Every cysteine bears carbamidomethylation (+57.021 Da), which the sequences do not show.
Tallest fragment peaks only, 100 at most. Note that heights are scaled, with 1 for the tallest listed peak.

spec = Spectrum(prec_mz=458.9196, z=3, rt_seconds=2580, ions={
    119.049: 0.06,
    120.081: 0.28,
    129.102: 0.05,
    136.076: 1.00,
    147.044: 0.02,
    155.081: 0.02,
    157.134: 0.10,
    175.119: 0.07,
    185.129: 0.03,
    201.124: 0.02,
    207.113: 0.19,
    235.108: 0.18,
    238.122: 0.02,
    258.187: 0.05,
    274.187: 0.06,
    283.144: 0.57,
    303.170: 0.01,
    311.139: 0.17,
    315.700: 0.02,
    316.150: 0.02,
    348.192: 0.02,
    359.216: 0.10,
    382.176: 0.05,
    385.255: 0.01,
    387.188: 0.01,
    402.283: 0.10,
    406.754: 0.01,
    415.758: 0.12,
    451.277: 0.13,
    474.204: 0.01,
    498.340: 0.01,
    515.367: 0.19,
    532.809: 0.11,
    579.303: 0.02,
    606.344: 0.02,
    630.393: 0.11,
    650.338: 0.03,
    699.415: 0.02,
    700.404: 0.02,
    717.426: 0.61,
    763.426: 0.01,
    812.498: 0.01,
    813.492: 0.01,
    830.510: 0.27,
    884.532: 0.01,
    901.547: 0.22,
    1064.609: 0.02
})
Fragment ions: 120.08 -> F immonium, 136.08 -> Y immonium, 157.13 -> AI-CO internal, 175.12 -> y1+, 185.13 -> AI internal, 201.12 -> IS internal, 207.11 -> YA-CO internal, 235.11 -> YA internal, 258.19 -> y4++, 274.19 -> y2+, 283.14 -> a2+, 311.14 -> b2+, 315.70 -> y5++, 316.15 -> ISD internal, 348.19 -> YAI internal, 359.22 -> y6++, 382.18 -> FYA internal, 385.26 -> y3-NH3+, 387.19 -> AISD internal, 402.28 -> y3+, 406.75 -> y7-H2O++, 415.76 -> y7++, 451.28 -> y8++, 474.20 -> b3+, 498.34 -> y4-NH3+, 515.37 -> y4+, 532.81 -> y9++, 606.34 -> y10++, 630.39 -> y5+, 699.42 -> y6-H2O+, 700.40 -> y6-NH3+, 717.43 -> y6+, 812.50 -> y7-H2O+, 830.51 -> y7+, 901.55 -> y8+, 1064.61 -> y9+
Top candidate: YFYAISDIKVR (confident, 99%)
Modified residues: none
Molecular formula: C66H99N15O17
Theoretical neutral mass: 1373.7343 Da
Error: +1.9 ppm
Species: Homo sapiens
Stretches of unproven order: none

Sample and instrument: The sample derives from Homo sapiens. Peptides were generated by digestion with trypsin. Peptide fragmentation: HCD.